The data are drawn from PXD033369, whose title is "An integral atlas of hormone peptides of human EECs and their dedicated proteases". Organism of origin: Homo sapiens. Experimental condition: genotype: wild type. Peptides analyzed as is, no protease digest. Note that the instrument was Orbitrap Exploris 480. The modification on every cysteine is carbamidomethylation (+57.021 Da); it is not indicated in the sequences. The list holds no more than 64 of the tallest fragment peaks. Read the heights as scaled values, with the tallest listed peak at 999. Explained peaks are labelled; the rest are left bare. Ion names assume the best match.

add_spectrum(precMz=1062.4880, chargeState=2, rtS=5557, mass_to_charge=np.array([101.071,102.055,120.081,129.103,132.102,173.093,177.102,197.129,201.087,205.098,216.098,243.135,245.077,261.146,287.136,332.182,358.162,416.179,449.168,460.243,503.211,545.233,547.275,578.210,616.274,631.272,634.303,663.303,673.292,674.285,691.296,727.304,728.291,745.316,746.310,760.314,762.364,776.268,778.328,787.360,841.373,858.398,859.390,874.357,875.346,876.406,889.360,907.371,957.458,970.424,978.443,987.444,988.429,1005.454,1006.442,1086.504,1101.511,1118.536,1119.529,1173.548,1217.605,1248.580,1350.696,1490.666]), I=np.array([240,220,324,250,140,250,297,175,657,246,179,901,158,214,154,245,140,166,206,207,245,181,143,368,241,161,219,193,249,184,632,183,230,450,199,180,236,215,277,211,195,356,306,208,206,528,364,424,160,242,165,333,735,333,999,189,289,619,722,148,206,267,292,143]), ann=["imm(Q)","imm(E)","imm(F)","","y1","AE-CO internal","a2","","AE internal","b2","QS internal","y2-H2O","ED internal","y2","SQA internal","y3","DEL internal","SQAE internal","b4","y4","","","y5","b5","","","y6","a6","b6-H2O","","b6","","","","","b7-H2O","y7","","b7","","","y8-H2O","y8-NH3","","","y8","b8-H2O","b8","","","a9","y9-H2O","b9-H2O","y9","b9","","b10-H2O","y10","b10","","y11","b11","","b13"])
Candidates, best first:
* GFEDELSEVLENQSSQAEL (prob. 0.99)
Mods: none | Bonds covered: 16 of 18 | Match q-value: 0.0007 | Observed mass: 2122.961 Da | Order not shown by the fragments: G1-F2, E3-D4